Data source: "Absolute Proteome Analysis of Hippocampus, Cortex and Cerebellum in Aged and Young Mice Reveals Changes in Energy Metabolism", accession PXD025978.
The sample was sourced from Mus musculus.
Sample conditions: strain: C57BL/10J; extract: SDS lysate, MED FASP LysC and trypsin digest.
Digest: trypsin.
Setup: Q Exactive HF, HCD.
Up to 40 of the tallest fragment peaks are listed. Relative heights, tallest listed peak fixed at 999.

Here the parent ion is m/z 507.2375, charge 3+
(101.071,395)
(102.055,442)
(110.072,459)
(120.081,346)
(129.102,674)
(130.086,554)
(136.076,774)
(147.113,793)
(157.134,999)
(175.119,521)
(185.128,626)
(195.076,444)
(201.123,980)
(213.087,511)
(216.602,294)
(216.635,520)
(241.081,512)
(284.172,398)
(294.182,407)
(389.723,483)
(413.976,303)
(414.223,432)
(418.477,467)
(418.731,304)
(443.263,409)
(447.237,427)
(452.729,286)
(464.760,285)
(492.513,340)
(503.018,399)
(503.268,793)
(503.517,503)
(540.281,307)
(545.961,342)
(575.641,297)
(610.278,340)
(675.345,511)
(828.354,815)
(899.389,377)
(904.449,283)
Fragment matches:
147.113 y1
284.172 y2
447.237 y3
675.345 y5
904.449 y7
452.729 y7^2
129.102 y1-H2O
130.086 y1-NH3
241.081 b2-H2O
102.055 a1
101.071 immonium Q
110.072 immonium H
136.076 immonium Y
Assignment: EEDLETQDIYHK (prob. 0.90)
Modifications: none | Chemical formula: C65H98N16O26 | Precursor mass error: +4.5 ppm | Share of listed intensity explained: 34% | Observed mass: 1518.691 Da